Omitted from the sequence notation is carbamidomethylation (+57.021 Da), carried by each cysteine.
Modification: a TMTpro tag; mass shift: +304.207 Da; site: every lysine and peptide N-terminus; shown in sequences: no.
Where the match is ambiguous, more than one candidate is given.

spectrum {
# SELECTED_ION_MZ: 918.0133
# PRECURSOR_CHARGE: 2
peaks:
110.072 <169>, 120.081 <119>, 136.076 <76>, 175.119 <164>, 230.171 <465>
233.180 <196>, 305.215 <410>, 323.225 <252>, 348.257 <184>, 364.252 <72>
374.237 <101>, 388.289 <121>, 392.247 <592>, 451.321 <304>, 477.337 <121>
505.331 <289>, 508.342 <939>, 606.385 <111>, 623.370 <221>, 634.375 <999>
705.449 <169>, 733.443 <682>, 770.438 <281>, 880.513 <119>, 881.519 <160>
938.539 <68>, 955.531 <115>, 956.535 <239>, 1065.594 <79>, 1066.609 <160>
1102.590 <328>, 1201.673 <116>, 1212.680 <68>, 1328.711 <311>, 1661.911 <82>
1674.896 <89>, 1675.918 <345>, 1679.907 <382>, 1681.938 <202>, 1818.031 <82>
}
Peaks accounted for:
m/z 451.321: y1 +K
m/z 508.342: y2 +G
m/z 623.370: y3 +N[Deamidated]
m/z 770.438: y4 +F
m/z 1102.590: y7 +FGQ
m/z 392.247: b1 +S
m/z 505.331: b2 +I
m/z 634.375: b3 +E
m/z 733.443: b4 +V
m/z 880.513: b5 +F
m/z 1065.594: b7 +GQ
m/z 364.252: a1
m/z 477.337: a2
m/z 606.385: a3
m/z 705.449: a4
m/z 120.081: immonium F
m/z 305.215: whole tag
Best match: SIEVFGQFN[Deamidated]GK
Reliability: firm, 99%
Mods: deamidation on N9; Precursor mass error: -0.1 ppm; Share of listed intensity explained: 58%; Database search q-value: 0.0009; Protein match: Complement component C9 (C9, P02748); Position in protein: 66-76; Protein's organism: Homo sapiens; Order taken from the database: G6-Q7

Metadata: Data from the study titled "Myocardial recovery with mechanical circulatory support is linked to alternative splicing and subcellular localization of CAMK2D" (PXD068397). The sample material stems from Homo sapiens. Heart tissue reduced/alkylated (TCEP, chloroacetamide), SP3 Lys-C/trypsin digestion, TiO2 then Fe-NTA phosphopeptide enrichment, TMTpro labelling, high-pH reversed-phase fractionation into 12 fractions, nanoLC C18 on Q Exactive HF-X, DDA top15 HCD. Proteins were proteolysed with trypsin. MS instrument: Q Exactive HF-X. Fragment peaks have been charge-reduced to 1+ wherever their charge could be determined.